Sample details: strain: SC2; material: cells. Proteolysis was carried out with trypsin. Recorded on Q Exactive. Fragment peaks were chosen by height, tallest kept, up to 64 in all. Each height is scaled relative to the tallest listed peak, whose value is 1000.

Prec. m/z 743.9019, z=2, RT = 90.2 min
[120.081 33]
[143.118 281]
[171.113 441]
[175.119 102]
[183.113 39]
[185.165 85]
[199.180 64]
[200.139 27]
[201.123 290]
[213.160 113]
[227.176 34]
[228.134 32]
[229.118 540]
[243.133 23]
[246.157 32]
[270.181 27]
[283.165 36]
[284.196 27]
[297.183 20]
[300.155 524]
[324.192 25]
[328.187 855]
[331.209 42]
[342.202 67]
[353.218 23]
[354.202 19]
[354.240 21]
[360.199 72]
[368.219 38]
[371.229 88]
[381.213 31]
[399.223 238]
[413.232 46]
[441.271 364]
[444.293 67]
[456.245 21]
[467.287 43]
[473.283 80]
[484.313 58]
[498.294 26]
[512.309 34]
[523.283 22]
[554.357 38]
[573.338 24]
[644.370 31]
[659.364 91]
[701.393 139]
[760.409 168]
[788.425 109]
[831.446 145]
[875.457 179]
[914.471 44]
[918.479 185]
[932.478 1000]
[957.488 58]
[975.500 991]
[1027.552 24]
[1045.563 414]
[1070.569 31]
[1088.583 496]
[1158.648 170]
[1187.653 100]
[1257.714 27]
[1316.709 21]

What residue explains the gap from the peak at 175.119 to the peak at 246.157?
A difference of 71.038 is observed; it matches alanine (A), residue mass 71.037.

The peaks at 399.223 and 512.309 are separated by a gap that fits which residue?
A difference of 113.086 is observed; it matches leucine or isoleucine (L/I), residue mass 113.084.

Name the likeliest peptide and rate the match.
GLEVLGSATWLNAR
Probability correct: 99%

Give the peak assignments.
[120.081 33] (?)
[143.118 281] (a2)
[171.113 441] (b2)
[175.119 102] (y1)
[183.113 39] (?)
[185.165 85] (internal-VL-CO)
[199.180 64] (?)
[200.139 27] (internal-LN-CO)
[201.123 290] (?)
[213.160 113] (internal-VL)
[227.176 34] (?)
[228.134 32] (internal-LN)
[229.118 540] (?)
[243.133 23] (internal-LE)
[246.157 32] (y2)
[270.181 27] (internal-VLG)
[283.165 36] (?)
[284.196 27] (?)
[297.183 20] (?)
[300.155 524] (b3)
[324.192 25] (internal-LEV-H2O)
[328.187 855] (?)
[331.209 42] (?)
[342.202 67] (internal-LEV)
[353.218 23] (?)
[354.202 19] (?)
[354.240 21] (?)
[360.199 72] (y3)
[368.219 38] (?)
[371.229 88] (a4)
[381.213 31] (b4-H2O)
[399.223 238] (b4)
[413.232 46] (?)
[441.271 364] (?)
[444.293 67] (?)
[456.245 21] (?)
[467.287 43] (?)
[473.283 80] (y4)
[484.313 58] (a5)
[498.294 26] (?)
[512.309 34] (b5)
[523.283 22] (?)
[554.357 38] (?)
[573.338 24] (?)
[644.370 31] (?)
[659.364 91] (y5)
[701.393 139] (?)
[760.409 168] (y6)
[788.425 109] (?)
[831.446 145] (y7)
[875.457 179] (?)
[914.471 44] (?)
[918.479 185] (y8)
[932.478 1000] (?)
[957.488 58] (y9-H2O)
[975.500 991] (y9)
[1027.552 24] (?)
[1045.563 414] (?)
[1070.569 31] (y10-H2O)
[1088.583 496] (y10)
[1158.648 170] (?)
[1187.653 100] (y11)
[1257.714 27] (?)
[1316.709 21] (?)
Likely also present: DIVLIGSSGAELGVR (2+, m/z 743.42): b2 229.118, b3 328.187, y3 331.209, b4 441.271, y4 444.293, b5 554.357, y5 573.338, y6 644.370, y7 701.393, y8 788.425, y9 875.457, y10 932.478, y11 1045.563, y12 1158.648, y13 1257.714